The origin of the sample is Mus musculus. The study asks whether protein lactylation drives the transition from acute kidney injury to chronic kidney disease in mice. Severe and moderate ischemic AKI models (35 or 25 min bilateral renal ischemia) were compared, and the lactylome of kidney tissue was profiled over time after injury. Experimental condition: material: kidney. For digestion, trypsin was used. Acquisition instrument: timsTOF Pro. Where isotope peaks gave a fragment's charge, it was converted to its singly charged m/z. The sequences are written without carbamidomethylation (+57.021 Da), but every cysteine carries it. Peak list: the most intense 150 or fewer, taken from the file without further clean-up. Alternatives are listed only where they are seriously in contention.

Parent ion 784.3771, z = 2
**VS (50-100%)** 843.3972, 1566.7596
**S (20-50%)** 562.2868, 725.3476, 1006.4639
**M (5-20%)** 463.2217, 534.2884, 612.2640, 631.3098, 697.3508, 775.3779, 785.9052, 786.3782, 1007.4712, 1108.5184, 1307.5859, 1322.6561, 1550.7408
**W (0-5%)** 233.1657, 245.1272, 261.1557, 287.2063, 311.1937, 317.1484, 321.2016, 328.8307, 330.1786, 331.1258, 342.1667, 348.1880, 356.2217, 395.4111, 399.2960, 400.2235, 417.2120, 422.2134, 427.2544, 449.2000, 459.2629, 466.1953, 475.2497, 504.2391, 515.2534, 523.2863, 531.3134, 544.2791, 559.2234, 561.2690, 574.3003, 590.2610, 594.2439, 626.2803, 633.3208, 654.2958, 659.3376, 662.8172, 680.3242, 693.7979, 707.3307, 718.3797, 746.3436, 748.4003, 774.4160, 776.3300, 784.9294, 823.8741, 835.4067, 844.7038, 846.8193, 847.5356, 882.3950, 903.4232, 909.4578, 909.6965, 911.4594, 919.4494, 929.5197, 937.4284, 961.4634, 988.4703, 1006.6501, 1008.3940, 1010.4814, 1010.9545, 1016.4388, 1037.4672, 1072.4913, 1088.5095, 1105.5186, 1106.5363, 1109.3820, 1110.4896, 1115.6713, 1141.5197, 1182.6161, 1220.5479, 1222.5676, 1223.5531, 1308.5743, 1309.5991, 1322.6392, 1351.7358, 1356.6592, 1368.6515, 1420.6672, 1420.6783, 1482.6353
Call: FLSDVYPDGFK[+86.0368]GH
Confidence: 90%
PTMs: hydroxyisobutyrylation on K11 | Chemical formula: C74H102N16O22 | Calculated mass: 1566.7355 Da | Precursor mass error: +2.7 ppm | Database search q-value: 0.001 | Protein: Propionyl-CoA carboxylase alpha chain, mitochondrial (Pcca, Q91ZA3) | Location: 499-511 | Residues whose order the peaks leave open: K11-H13
Identified fragments:
- 233.1657: a2
- 261.1557: b2
- 330.1786: b3-H2O
- 348.1880: b3
- 463.2217: b4
- 534.2884: a5
- 544.2791: b5-H2O
- 562.2868: b5
- 574.3003: y4
- 631.3098: y5
- 654.2958: y11^2
- 697.3508: a6
- 707.3307: b6-H2O
- 725.3476: b6
- 746.3436: y6
- 775.3779: p-H2O^2
- 843.3972: y7
- 937.4284: b8
- 988.4703: y8-H2O
- 1006.4639: y8
- 1007.4712: y8 13C
- 1088.5095: y9-NH3
- 1105.5186: y9
- 1141.5197: b10
- 1220.5479: y10
- 1307.5859: y11
- 1420.6783: y12